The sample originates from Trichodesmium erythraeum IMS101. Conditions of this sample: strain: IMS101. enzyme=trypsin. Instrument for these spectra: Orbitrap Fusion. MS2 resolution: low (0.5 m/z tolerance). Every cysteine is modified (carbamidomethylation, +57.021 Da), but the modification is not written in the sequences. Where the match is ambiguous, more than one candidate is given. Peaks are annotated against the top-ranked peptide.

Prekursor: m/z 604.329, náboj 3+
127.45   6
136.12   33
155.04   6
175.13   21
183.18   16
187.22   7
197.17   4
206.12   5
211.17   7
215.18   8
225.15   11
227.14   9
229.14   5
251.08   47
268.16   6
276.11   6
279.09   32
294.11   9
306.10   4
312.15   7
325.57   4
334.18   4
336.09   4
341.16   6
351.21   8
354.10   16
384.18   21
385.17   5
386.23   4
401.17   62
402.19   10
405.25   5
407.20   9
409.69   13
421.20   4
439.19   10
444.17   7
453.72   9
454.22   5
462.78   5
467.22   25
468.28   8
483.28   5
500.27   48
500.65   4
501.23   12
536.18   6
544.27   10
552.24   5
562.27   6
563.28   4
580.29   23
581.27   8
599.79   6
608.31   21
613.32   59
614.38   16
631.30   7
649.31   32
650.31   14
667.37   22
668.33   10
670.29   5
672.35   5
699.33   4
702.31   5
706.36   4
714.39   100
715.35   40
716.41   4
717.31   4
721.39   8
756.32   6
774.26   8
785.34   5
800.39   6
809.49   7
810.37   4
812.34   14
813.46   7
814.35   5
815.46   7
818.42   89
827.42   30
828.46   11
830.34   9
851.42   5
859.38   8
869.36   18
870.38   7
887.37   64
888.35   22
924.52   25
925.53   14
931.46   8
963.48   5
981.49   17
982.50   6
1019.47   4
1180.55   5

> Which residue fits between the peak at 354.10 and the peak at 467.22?
The gap equals 113.12 and corresponds to leucine or isoleucine (L/I), which has a residue mass of 113.08.

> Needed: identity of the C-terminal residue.
It is arginine (R).

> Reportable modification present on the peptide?
No.

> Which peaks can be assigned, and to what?
ion	m/z
y(1) +R	175.13
y(3) +PE	401.17
y(4) +V	500.27
y(4)^2+	251.08
y(5) +L	613.32
y(6) +T	714.39
y(7) +L	827.42
y(8) +P	924.52
y(8)^2+	462.78
y(9) +G	981.49
b(2) +HS	225.15
b(3) +E	354.10
b(4) +I	467.22
b(5) +L	580.29
b(6) +S	667.37
b(6)^2+	334.18
b(7) +Y	830.34
b(8) +G	887.37
b(8)^2+	444.17
b(11)^2+ +PLT	599.79
y(3)-NH3	384.18
y(7)-H2O	809.49
y(8)-H2O^2+	453.72
y(9)-H2O	963.48
b(3)-H2O	336.09
b(5)-H2O	562.27
b(6)-H2O	649.31
b(7)-H2O	812.34
b(8)-H2O	869.36
b(11)-H2O	1180.55
a(2)	197.17
a(4)	439.19
Imm-Y	136.12
y(3)-NH3 isotope	385.17
y(3) isotope	402.19
b(4) isotope	468.28
b(5) isotope	581.27
y(5) isotope	614.38
b(6)-H2O isotope	650.31
b(6) isotope	668.33
y(6) isotope	715.35
y(7)-H2O isotope	810.37
b(7)-H2O isotope	813.46
y(7) isotope	828.46
b(8)-H2O isotope	870.38
b(8) isotope	888.35
y(8) isotope	925.53
y(9) isotope	982.50

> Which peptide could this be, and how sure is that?
HSEILSYGPLTLVPER (0.99)

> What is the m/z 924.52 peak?
That's y(8) at m/z 924.52, in other words the last 8 residues (PLTLVPER), charge 1+.

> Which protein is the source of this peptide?
DNA-binding dual master transcriptional regulator RpaA (Tery_4937, Q10V72), residues 131 to 146.

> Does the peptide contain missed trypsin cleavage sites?
Missed cleavages: none.

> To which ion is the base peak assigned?
That's y(6) at m/z 714.39, in other words the last 6 residues (TLVPER), charge 1+.